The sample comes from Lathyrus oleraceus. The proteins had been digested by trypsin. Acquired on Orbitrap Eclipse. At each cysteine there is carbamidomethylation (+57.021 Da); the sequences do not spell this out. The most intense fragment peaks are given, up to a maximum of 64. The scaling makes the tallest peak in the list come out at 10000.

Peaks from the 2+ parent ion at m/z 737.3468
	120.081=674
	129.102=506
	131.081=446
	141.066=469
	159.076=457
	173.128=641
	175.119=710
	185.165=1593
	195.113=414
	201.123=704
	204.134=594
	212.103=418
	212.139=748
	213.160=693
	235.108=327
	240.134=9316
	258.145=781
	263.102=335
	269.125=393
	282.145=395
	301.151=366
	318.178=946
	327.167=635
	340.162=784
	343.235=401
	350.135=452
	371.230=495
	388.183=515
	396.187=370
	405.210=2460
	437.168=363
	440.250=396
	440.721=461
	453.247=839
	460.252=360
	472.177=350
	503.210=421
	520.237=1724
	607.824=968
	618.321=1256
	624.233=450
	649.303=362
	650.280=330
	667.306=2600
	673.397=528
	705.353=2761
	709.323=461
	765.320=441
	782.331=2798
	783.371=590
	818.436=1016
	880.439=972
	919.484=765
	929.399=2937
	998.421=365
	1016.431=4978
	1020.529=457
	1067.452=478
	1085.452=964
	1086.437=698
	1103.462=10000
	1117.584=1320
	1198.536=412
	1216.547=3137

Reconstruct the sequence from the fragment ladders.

The precursor ion (m/z 737.3468, charge 2+) has a neutral mass of 1472.679 Da.

y-ion series, C-terminus onward, starting at 19.018 (water plus a proton):
y2 204.134: +185.116 = a gap that could be G + K
y3 318.178: +114.044 = N
y4 405.210: +87.032 = S
y5 520.237: +115.027 = D
y6 667.306: +147.069 = F
y7 782.331: +115.025 = D
y8 929.399: +147.068 = F
y9 1016.431: +87.032 = S
y10 1103.462: +87.031 = S
y11 1216.547: +113.085 = L/I
Last y -> MH+ (whole peptide): 257.14 = a gap that could be E + K, or R + T

b ladder, starting at 1.007 for a proton, read from the N-terminus:
b2 159.076: +158.069 = a gap that could be A + S, or G + T
b3 258.145: +99.069 = V
b4 371.230: +113.085 = L/I

What the steps support is [158.069]VLSSFDFDSN[185.116]; they leave the rest open. L is written for L/I.

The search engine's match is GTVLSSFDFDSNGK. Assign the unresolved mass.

GT accounts for the 158.069 gap (calc. 158.069).
GK accounts for the 185.116 gap (calc. 185.116).
Whole peptide: calculated 1472.678 Da, measured 1472.679.

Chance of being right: 99%
Ions assigned:
120.081  immonium F
129.102  y1-H2O+
131.081  a2+
141.066  b2-H2O+
159.076  b2+
173.128  internal TV-CO
201.123  internal TV
204.134  y2+
235.108  internal SF
240.134  b3-H2O+
258.145  b3+
263.102  internal FD
301.151  y3-NH3+
318.178  y3+
343.235  a4+
350.135  internal SFD
371.230  b4+
388.183  y4-NH3+
405.210  y4+
437.168  internal SSFD
440.250  b5-H2O+
503.210  y5-NH3+
520.237  y5+
650.280  y6-NH3+
667.306  y6+
782.331  y7+
929.399  y8+
998.421  y9-H2O+
1016.431  y9+
1085.452  y10-H2O+
1086.437  y10-NH3+
1103.462  y10+
1198.536  y11-H2O+
1216.547  y11+
Likely interfering peptide: VLPNGAISADGPPTTLSGTGIDR [z=3] - y1+ 175.119, b2+ 213.160, y4+ 460.252, y6+ 618.321, y7+ 705.353, y8+ 818.436, y9+ 919.484, y10+ 1020.529, y11+ 1117.584